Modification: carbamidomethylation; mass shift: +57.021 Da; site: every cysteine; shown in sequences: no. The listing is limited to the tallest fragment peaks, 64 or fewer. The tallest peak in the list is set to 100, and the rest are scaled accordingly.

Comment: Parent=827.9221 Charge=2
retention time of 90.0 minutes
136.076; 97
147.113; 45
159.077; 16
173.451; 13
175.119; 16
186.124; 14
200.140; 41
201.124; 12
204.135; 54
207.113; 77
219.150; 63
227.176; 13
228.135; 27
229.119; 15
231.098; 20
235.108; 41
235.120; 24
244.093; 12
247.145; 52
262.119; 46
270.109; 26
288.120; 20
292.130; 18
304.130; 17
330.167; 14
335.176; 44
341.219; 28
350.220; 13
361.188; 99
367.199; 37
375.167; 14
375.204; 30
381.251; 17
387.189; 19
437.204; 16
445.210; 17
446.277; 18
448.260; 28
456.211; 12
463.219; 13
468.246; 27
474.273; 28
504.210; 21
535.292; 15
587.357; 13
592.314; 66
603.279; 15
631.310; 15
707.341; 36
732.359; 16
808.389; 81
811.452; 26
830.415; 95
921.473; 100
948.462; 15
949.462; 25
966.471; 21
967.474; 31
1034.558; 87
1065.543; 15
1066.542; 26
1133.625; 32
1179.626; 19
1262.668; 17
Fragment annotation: y9 (921.473) | imm. Y (136.076) | y10 (1034.558) | y8 (808.389) | a2 (207.113) | y6 (592.314) | y1 (147.113) | y3 (335.176) | b2 (235.108) | y7 (707.341) | y11 (1133.625) | y4 (448.260) | int GTE-H2O (270.109) | b5-H2O (504.210) | int TE (231.098) | int GTE (288.120) | int GTEV (387.189) | b3 (292.130) | y12 (1262.668) | int GT (159.077) | b6-H2O (603.279) | int EV (229.119) | y5 (535.292) | int TEV (330.167) | b4-H2O (375.167) | int IL (227.176) | int SL (201.124)
Interpretation: AYGTEVILTDGSLGMK
Assignment confidence: 98%
Other candidates: -
Chemical formula: C72H119N17O25S
Monoisotopic mass: 1653.8284 Da
Precursor mass error: +0.8 ppm
Intensity explained: 48%
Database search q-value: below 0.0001
Protein match: cysteine synthase (cysK, D5RBE8)
Protein positions: 106-121
Species: Fusobacterium nucleatum
Neutral mass: 1653.830 Da
Residues the ladder does not order: A1-Y2, G14-M15

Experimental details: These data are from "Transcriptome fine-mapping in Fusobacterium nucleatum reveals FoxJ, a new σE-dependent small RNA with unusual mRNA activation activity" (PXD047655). Sample source (organism): Fusobacterium nucleatum subsp. nucleatum ATCC 23726. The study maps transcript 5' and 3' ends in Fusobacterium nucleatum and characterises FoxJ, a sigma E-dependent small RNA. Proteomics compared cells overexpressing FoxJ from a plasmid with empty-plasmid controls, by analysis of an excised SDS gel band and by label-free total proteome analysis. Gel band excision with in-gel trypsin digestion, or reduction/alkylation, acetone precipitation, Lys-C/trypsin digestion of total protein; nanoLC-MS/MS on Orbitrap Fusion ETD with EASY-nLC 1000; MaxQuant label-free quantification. Recorded for this sample: strain: ATCC 23726; material: cells; genome: NZ_CP028109.1. Proteolytic enzyme: trypsin. MS instrument: Orbitrap Fusion | fragmentation: HCD.